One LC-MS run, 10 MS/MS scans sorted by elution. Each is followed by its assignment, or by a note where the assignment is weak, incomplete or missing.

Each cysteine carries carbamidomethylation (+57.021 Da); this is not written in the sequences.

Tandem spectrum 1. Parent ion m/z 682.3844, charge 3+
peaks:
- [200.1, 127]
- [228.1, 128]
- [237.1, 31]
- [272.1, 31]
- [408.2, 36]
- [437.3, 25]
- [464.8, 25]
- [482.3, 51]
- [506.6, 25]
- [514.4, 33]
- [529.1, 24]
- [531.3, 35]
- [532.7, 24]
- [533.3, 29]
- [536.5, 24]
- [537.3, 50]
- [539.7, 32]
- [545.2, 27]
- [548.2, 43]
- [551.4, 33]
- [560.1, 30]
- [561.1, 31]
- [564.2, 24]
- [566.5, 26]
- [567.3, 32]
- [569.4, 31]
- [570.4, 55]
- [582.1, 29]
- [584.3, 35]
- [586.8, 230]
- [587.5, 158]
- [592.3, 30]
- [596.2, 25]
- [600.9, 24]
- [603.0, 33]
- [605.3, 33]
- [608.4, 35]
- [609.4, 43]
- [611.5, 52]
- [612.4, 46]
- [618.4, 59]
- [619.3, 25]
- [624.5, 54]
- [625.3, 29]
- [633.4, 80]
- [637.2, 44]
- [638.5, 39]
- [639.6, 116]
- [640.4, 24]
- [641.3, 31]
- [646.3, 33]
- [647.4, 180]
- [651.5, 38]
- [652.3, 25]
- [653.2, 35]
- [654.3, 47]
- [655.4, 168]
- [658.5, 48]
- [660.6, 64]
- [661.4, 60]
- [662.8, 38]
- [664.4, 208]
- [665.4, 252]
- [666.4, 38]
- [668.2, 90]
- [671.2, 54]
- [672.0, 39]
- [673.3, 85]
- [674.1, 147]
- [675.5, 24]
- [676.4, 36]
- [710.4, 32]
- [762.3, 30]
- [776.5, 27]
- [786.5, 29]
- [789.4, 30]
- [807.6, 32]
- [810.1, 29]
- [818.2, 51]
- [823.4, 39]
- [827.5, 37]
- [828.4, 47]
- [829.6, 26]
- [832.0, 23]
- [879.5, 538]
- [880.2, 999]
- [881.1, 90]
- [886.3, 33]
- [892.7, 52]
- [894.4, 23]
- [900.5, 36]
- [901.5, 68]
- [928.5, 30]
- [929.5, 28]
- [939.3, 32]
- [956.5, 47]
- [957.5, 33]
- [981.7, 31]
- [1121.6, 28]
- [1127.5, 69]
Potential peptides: not identified
Observed mass: 2044.131 Da

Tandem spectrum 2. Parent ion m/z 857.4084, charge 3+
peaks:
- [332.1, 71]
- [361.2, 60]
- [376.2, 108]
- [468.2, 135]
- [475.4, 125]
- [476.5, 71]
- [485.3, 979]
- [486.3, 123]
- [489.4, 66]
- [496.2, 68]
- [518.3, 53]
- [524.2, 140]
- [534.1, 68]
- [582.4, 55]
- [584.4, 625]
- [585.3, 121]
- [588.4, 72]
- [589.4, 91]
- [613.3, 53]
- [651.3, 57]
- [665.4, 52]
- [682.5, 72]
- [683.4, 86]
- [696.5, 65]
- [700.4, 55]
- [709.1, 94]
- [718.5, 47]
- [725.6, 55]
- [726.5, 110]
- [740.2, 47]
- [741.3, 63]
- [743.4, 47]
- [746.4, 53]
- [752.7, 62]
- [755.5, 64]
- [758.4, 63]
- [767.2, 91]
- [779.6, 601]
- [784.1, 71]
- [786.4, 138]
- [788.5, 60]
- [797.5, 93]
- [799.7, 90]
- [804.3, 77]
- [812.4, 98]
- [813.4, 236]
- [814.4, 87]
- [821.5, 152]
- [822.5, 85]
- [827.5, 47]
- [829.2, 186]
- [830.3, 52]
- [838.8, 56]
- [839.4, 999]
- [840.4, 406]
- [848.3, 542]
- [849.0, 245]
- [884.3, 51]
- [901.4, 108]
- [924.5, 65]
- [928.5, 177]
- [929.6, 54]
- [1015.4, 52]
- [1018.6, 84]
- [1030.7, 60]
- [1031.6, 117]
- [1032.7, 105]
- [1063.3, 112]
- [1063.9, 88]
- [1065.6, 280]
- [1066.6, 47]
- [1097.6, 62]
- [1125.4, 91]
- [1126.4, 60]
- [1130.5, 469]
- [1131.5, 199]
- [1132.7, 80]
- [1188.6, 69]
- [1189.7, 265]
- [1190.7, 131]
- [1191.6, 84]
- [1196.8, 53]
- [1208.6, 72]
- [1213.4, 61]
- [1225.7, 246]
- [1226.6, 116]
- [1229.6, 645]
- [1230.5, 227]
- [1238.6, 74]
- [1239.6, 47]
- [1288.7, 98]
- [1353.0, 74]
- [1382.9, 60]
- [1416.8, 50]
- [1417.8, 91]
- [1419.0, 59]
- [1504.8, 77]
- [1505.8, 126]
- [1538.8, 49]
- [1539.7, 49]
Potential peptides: no reliable match
Observed mass: 2569.203 Da

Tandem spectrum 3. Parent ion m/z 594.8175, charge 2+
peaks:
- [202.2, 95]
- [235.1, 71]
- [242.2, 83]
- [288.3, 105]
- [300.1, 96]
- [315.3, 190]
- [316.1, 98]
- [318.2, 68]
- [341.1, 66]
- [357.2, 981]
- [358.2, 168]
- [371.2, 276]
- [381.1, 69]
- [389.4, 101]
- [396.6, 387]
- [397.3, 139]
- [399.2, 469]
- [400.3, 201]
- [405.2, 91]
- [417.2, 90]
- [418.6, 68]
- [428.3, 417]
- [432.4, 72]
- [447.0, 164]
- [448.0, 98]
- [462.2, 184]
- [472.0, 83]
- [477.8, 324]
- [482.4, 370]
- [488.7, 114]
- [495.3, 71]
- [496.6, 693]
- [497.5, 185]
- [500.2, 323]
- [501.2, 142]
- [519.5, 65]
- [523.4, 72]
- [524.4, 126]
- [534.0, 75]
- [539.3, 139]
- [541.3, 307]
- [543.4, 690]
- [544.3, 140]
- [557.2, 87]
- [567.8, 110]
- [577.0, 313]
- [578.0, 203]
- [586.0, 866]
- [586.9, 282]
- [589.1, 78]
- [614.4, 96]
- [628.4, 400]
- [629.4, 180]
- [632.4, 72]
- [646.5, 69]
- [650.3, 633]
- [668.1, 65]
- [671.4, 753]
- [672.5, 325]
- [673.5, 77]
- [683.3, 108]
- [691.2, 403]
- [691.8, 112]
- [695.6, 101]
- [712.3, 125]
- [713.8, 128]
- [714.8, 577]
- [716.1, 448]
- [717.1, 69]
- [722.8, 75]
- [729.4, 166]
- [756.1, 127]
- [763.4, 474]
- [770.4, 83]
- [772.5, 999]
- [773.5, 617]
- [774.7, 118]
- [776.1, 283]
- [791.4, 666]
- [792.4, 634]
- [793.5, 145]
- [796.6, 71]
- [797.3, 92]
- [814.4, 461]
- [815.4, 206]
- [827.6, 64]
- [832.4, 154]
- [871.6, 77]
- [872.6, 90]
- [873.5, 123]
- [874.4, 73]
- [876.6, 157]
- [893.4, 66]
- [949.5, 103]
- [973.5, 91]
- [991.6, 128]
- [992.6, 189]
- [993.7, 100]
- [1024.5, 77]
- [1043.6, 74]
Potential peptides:
1) ESTVTGAWPLK - 95%
Calculated monoisotopic mass: 1187.6186 Da
Observed mass: 1187.620 Da
What each peak is: y3 (357.2), y4 (543.4), y5 (614.4), y6 (671.4), y7 (772.5), y8 (871.6), b3 (318.2), b4 (417.2), b7 (646.5), b8 (832.4), y2-H2O (242.2), b3-H2O (300.1), b4-H2O (399.2), b5-H2O (500.2), b6-H2O (557.2), b8-H2O (814.4), b10-H2O (1024.5), prec-H2O^2+ (586.0), y3 iso1 (358.2), b5-H2O iso1 (501.2), y4 iso1 (544.3), y6 iso1 (672.5), y7 iso1 (773.5), b8-H2O iso1 (815.4)

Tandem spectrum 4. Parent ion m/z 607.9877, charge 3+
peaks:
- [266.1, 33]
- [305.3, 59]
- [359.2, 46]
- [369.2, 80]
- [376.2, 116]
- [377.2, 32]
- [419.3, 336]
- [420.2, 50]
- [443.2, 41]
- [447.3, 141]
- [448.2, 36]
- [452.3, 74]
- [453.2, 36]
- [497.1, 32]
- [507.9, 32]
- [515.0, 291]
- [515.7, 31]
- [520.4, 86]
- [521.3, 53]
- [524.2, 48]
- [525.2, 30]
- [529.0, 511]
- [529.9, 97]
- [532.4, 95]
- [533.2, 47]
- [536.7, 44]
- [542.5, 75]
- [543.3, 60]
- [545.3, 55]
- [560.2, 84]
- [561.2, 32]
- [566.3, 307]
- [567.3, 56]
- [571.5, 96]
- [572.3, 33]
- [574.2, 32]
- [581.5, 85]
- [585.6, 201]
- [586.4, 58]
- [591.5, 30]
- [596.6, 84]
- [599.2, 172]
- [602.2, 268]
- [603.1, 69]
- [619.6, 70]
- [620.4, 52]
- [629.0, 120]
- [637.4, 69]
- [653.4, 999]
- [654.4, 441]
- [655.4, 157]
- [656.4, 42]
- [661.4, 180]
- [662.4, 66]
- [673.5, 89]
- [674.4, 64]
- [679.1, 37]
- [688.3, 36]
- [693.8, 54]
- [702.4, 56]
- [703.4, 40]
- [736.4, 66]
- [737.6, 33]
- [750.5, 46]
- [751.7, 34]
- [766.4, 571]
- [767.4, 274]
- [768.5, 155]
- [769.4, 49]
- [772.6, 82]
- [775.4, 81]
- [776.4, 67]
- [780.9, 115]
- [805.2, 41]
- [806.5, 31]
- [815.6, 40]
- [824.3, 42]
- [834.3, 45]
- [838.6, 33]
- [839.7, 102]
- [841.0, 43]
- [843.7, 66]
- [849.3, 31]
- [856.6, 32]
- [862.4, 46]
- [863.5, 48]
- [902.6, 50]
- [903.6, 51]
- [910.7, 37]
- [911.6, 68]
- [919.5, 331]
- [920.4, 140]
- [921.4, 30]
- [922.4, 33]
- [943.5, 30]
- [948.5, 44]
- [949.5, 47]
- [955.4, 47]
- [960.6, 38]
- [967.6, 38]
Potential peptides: unknown
Observed mass: 1820.941 Da

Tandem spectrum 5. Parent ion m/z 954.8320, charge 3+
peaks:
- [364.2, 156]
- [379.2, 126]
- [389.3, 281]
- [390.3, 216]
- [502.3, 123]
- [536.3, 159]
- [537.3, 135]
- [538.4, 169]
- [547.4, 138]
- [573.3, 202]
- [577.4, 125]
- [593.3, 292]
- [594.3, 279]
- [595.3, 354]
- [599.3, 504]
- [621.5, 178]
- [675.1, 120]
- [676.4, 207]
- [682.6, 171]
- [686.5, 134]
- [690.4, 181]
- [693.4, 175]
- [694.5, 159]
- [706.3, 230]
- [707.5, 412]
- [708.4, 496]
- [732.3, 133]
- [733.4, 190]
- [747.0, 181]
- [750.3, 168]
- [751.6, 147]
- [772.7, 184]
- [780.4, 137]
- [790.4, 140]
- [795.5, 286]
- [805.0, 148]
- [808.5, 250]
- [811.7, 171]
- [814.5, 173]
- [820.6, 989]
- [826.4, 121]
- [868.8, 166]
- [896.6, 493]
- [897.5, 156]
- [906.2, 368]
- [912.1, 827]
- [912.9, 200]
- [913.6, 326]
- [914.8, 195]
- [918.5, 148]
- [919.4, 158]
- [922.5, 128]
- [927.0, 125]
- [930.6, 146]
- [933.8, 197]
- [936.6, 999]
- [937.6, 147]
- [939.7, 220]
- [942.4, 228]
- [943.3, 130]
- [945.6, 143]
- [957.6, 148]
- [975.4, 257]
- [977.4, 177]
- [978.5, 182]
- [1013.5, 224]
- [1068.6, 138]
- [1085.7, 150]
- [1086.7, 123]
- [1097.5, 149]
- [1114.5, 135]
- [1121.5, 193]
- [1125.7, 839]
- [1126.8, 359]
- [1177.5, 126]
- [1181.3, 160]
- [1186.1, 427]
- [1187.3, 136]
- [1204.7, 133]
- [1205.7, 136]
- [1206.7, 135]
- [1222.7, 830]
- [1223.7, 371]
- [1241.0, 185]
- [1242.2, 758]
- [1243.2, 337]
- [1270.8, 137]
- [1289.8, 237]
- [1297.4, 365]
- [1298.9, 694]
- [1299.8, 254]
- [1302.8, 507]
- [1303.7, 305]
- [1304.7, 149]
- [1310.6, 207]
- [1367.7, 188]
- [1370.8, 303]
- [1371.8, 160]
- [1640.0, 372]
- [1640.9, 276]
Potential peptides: unassigned
Observed mass: 2861.474 Da

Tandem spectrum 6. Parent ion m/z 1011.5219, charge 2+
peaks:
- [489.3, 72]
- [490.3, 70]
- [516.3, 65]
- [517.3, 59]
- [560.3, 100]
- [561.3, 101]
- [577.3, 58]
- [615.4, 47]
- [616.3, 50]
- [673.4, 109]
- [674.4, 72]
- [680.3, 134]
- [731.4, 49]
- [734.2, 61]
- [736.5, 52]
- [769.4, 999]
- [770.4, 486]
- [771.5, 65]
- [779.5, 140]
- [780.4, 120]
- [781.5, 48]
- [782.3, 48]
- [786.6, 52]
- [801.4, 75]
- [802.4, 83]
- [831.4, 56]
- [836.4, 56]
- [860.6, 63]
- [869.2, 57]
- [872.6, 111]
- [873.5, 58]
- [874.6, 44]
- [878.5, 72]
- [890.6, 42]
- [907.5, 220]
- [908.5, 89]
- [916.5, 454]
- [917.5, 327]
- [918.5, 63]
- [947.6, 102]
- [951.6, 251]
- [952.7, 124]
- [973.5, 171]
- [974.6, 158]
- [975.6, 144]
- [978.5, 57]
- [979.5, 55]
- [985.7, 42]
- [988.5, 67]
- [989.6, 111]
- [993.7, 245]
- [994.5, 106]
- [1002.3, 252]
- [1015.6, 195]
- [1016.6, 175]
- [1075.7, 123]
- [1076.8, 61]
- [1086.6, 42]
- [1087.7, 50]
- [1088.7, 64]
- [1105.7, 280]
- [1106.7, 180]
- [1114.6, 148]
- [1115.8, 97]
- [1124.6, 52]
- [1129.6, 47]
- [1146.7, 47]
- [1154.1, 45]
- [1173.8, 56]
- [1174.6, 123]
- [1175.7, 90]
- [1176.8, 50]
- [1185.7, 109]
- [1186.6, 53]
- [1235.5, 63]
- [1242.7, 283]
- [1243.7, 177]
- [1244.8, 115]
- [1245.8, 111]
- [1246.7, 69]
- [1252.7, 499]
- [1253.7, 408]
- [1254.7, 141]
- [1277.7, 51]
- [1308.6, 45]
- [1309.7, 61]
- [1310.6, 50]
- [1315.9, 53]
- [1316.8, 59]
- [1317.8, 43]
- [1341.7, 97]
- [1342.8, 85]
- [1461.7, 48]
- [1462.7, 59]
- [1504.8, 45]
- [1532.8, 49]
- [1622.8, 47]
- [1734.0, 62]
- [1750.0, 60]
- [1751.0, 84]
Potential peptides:
1) VFQAAYVGAVVM[+15.9949]PGGASQPR at M+1 - 90%
Calculated monoisotopic mass: 2020.0200 Da
Observed mass: 2021.029 Da (M+1 peak)
What each peak is: y6 (615.4), y8 (769.4), y9 (916.5), y10 (1015.6), y11 (1114.6), y12 (1185.7), y13 (1242.7), y14 (1341.7), y15 (1504.8), b6 (680.3), b7 (779.5), b8 (836.4), b9 (907.5), b11 (1105.7), b12 (1252.7), b18 (1750.0), b9-NH3 (890.6), b10-H2O (988.5), b10-NH3 (989.6), b11-H2O (1087.7), b11-NH3 (1088.7), a5 (489.3), prec-H2O^2+ (1002.3), y8 iso1 (770.4), b9 iso1 (908.5), y9 iso1 (917.5), b11 iso1 (1106.7), y11 iso1 (1115.8), y12 iso1 (1186.6), y13 iso1 (1243.7), b12 iso1 (1253.7), y14 iso1 (1342.8)

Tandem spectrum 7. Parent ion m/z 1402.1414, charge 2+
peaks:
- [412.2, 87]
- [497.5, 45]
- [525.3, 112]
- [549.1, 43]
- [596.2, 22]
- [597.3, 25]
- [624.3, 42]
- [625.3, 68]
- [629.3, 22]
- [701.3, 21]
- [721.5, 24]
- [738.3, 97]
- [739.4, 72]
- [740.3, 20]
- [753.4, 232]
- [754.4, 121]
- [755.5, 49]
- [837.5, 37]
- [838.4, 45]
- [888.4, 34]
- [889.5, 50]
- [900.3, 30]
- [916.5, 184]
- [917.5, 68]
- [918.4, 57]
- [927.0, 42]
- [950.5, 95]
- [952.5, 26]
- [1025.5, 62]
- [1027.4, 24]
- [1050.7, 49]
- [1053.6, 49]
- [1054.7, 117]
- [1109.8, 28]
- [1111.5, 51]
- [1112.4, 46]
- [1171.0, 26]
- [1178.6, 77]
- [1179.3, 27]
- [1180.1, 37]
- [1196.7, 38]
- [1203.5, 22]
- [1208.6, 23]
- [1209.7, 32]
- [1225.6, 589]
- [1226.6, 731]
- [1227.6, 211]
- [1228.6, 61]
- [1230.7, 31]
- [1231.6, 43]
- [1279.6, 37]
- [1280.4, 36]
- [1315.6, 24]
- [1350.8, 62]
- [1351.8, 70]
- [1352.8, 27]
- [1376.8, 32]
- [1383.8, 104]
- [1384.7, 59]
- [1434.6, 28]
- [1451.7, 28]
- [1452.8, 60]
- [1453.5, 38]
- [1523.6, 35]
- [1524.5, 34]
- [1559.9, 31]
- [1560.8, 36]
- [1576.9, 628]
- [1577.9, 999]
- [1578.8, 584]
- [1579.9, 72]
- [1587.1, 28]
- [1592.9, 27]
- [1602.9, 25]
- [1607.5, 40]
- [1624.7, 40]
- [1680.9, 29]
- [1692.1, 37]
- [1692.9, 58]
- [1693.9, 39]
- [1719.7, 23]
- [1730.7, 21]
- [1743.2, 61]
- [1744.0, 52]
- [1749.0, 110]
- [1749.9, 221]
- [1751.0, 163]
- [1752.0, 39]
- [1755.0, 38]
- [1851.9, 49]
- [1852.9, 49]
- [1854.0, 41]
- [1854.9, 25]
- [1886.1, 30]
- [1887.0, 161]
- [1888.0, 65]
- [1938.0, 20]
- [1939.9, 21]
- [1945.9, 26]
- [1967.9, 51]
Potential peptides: unassigned
Observed mass: 2802.268 Da

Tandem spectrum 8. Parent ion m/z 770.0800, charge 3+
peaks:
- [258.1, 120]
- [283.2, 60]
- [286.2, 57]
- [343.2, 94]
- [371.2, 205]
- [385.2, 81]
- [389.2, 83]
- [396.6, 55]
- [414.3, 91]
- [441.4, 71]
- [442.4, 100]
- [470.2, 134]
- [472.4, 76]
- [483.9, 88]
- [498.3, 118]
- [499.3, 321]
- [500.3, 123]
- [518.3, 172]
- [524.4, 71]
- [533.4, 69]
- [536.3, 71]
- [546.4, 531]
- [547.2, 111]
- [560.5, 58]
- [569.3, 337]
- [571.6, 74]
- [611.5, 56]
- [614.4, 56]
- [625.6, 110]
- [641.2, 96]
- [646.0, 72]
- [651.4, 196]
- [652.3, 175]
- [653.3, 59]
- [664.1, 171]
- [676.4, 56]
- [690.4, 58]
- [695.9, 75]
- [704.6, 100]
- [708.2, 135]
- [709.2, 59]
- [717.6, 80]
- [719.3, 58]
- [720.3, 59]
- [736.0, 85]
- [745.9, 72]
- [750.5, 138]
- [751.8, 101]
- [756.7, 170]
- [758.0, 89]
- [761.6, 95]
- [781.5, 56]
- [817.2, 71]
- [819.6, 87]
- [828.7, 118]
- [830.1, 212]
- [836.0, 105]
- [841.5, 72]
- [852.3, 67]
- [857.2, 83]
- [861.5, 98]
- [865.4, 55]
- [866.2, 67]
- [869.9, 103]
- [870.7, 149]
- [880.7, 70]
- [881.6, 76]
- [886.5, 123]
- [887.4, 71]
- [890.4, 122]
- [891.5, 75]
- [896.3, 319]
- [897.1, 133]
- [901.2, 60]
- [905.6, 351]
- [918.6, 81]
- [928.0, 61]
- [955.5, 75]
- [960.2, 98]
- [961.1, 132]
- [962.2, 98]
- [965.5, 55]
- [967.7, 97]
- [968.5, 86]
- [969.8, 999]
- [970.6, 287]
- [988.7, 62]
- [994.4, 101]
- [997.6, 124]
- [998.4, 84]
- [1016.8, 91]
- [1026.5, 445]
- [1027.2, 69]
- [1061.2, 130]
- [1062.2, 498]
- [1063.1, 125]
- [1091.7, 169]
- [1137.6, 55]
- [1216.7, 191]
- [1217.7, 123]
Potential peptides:
1) DAAIFPISVAAELAGMHPQTLR - 85%
Calculated monoisotopic mass: 2307.2045 Da
Observed mass: 2307.218 Da
What each peak is: y3 (389.2), y5 (614.4), y18^2+ (969.8), y19^2+ (1026.5), b3 (258.1), b4 (371.2), b5 (518.3), y7-NH3 (865.4), y17^2+ or b18^2+ (896.3)

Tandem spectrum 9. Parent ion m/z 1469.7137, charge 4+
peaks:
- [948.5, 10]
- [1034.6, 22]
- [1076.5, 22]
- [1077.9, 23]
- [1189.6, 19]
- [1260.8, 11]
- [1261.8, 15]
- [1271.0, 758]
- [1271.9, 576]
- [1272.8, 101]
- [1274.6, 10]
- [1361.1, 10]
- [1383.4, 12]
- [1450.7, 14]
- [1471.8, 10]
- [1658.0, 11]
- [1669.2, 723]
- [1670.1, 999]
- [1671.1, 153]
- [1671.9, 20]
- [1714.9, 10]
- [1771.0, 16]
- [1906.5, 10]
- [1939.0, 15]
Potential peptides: no reliable match
Observed mass: 5874.826 Da

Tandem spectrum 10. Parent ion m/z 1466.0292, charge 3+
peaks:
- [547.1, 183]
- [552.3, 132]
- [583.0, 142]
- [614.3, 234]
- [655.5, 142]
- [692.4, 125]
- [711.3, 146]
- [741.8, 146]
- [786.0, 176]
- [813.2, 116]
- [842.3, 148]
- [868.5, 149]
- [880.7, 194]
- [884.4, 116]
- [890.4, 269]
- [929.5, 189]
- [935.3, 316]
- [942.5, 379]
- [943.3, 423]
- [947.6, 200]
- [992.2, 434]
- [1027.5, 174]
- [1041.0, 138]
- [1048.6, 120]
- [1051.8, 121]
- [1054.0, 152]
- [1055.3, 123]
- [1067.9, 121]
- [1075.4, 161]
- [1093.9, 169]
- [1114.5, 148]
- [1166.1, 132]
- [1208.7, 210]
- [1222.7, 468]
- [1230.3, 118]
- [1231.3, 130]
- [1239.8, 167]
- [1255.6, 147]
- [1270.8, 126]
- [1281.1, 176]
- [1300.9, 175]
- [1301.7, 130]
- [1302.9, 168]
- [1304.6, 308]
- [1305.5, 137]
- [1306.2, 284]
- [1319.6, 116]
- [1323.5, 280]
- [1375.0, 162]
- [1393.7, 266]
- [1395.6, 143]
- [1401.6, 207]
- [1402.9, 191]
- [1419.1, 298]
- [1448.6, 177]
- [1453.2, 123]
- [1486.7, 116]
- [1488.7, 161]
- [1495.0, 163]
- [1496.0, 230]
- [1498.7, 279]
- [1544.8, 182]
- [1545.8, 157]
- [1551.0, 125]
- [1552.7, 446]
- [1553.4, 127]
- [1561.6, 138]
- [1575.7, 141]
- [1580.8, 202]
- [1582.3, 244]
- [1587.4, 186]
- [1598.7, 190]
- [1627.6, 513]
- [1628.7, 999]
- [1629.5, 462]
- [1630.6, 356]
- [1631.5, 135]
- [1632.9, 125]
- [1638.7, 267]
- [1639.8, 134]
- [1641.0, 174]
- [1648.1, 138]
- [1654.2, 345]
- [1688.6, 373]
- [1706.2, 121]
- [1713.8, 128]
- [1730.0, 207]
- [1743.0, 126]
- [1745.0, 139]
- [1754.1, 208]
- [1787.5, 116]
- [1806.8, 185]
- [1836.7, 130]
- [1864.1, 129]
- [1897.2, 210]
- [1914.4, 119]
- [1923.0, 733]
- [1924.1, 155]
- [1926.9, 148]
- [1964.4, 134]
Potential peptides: no peptide assigned
Observed mass: 4395.066 Da

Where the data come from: The sample was sourced from Cutibacterium granulosum DSM 20700. Proteolysis: trypsin. Acquired on Orbitrap Fusion Lumos with CID. Fragment masses are of low resolution, good to about 0.5 m/z.